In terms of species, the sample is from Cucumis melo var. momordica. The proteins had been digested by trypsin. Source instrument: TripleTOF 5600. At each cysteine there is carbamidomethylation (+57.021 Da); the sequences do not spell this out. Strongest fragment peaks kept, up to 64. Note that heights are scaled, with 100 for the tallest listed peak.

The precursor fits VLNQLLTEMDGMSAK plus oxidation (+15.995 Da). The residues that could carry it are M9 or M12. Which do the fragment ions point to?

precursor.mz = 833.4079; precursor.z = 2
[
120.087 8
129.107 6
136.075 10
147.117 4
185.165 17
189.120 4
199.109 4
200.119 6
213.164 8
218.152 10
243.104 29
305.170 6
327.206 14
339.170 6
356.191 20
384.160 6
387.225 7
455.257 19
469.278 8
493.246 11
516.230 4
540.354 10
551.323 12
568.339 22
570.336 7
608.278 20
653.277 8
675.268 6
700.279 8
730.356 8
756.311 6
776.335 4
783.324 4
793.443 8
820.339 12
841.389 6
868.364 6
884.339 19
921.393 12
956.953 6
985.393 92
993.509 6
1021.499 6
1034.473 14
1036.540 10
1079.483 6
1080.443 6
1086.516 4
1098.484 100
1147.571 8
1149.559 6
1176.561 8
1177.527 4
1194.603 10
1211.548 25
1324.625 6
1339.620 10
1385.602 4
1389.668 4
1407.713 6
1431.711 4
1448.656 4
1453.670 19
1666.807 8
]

M9, not M12, is consistent with y5 at 493.246 and y6 at 608.278. M9 is the modified position, so the peptide reads VLNQLLTEM(ox)DGMSAK.

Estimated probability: 0.99
Labelled peaks: 218.152 y2, 493.246 y5, 608.278 y6, 884.339 y8, 985.393 y9, 1098.484 y10, 1211.548 y11, 1339.620 y12, 1453.670 y13, 213.164 b2, 327.206 b3, 455.257 b4, 568.339 b5, 1448.656 b13, 921.393 y9-CH4SO, 1147.571 y11-CH4SO, 1389.668 y13-CH4SO, 551.323 b5-NH3, 185.165 a2, 540.354 a5, 356.191 LNQ internal, 469.278 LNQL internal